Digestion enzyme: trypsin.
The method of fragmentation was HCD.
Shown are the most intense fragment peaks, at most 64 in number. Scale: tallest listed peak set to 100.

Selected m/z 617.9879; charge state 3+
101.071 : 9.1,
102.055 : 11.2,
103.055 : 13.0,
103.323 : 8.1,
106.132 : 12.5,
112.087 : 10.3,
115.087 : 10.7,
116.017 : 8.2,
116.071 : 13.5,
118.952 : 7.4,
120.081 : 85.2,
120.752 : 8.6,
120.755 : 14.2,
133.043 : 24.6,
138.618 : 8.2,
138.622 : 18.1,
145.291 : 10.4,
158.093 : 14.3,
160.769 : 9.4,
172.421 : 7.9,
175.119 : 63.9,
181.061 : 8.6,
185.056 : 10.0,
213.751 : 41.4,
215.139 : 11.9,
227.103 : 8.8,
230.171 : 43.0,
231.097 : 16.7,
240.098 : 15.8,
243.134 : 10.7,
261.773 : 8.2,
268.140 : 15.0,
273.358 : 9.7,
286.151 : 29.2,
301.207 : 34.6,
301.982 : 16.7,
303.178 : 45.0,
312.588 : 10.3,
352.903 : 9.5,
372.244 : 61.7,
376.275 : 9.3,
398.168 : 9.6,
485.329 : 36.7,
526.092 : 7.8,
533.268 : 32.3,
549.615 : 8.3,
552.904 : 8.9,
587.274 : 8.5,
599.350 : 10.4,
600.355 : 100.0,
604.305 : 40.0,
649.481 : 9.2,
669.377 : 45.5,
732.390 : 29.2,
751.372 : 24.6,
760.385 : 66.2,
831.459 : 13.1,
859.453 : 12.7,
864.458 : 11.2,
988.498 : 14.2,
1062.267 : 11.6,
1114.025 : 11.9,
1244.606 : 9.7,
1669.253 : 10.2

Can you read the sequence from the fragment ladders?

From precursor m/z 617.9879 and charge 3+, the neutral mass comes to 1850.942 Da.

Reading the y ions from the C-terminus, with water plus a proton (19.018) as the start:
y1 175.119: +156.101 = R
y2 303.178: +128.059 = Q
y4 533.268: +230.090 = possibly E + T, or M + V (order not shown)
y5 604.305: +71.037 = A
y6 751.372: +147.067 = F
y7 864.458: +113.086 = L/I
From: last y ion; to: whole peptide (MH+); difference: 987.49 = a gap of unknown composition

b-ion ladder, read starting at the N-terminus, from a single proton (1.007):
b1 301.207: +300.200 = A with the terminal +229.16
b2 372.244: +71.037 = A
b3 485.329: +113.085 = L/I
b4 600.355: +115.026 = D
b5 760.385: +160.030 = C(+57.02)
b6 859.453: +99.068 = V
b7 988.498: +129.045 = E

The steps fix (tmt)-AALDC(cam)VELFA(230.090 Da)QR, where a mass stands for residues that they leave open. Leu and Ile weigh the same, so both are written L.

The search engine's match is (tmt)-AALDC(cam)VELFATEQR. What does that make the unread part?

TE weighs 230.090, for the gap of 230.090.
Its calculated mass is 1850.940 Da, and the precursor gives 1850.942.

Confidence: confident, 99%
Interpreted peaks:
175.119,y1
303.178,y2
533.268,y4
604.305,y5
751.372,y6
864.458,y7
301.207,b1
372.244,b2
485.329,b3
600.355,b4
760.385,b5
859.453,b6
988.498,b7
158.093,y1-NH3
286.151,y2-NH3
587.274,y5-NH3
732.390,a5
831.459,a6
215.139,int(EL-CO)
231.097,int(TE)
243.134,int(EL)
101.071,immonium Q
102.055,immonium E
112.087,immonium R-NH3
120.081,immonium F
133.043,immonium C(cam)
230.171,intact tag